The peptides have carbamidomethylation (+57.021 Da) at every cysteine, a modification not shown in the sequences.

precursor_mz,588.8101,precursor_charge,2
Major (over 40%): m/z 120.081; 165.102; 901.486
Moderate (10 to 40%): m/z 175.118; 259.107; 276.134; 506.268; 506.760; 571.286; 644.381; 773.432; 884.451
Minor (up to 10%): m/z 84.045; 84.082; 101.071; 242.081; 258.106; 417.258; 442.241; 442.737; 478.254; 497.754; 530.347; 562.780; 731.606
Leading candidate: FQQENLK[+114.0429]R, confident, 99%
Chemical formula: C50H81N17O16; Calculated monoisotopic mass: 1175.6047 Da; Matched intensity: 80%; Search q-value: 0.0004; Protein: Phosphoinositide 3-kinase adapter protein 1 (Pik3ap1, Q9EQ32); Protein positions: 645-652; Organism: Mus musculus
Fragment ions:
- 84.045: imm E-H2O
- 101.071: imm Q
- 120.081: imm F
- 175.118: y1
- 259.107: b2-NH3
- 276.134: b2
- 417.258: y2
- 442.241: y6-H2O^2+
- 442.737: y6-NH3^2+
- 506.268: y7-H2O^2+
- 506.760: y7-NH3^2+
- 530.347: y3
- 644.381: y4
- 773.432: y5
- 884.451: y6-NH3
- 901.486: y6

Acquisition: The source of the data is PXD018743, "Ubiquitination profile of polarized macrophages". The biological material was derived from Mus musculus. Sample conditions: material: macrophages; treatment: vehicle (PBS); extract: K-ε-GG ubiquitin remnant peptide enrichment. The digesting enzyme was trypsin. Instrument: Q Exactive (fragmentation by HCD).